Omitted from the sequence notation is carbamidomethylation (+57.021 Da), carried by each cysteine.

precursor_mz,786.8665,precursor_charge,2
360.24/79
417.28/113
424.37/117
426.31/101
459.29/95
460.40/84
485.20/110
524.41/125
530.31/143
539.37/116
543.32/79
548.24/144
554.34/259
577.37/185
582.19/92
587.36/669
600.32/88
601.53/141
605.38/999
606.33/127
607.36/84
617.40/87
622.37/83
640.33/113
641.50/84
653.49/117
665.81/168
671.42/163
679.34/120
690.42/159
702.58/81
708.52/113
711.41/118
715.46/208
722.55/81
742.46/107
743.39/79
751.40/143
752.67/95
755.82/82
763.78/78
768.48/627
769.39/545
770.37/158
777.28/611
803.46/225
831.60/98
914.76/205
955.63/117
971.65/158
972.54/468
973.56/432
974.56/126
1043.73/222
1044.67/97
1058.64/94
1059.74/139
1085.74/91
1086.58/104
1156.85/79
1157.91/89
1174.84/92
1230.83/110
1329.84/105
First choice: APDDMEQANALIER
Confidence in the match: very high
Molecular formula: C64H105N19O25S; Calculated monoisotopic mass: 1571.7250 Da; Bonds covered: 6 of 13; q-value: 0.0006; Species: Myxococcus xanthus; Observed mass: 1571.718 Da; Specificity: one end was not made by the enzyme; Order taken from the database: A1-D4, Q7-A8, A10-L11, I12-R14
Peak assignments:
417.28 → y3
601.53 → y5
715.46 → y6
914.76 → y8
1043.73 → y9
1174.84 → y10
530.31 → b5
972.54 → b9
1044.67 → y9 13C

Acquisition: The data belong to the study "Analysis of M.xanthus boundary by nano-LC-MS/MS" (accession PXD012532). Taxonomy: Myxococcus xanthus DK 1622. Conditions of this sample: strain: DK1622; material: colony cells from interaction zone; medium: CTT agar (1.5%); pairing: wild type with wild type (non-boundary); genotype: wild type. Cleavage enzyme: trypsin. Setup: LTQ Orbitrap Velos, CID. Expect fragment mass errors of up to 0.5 m/z.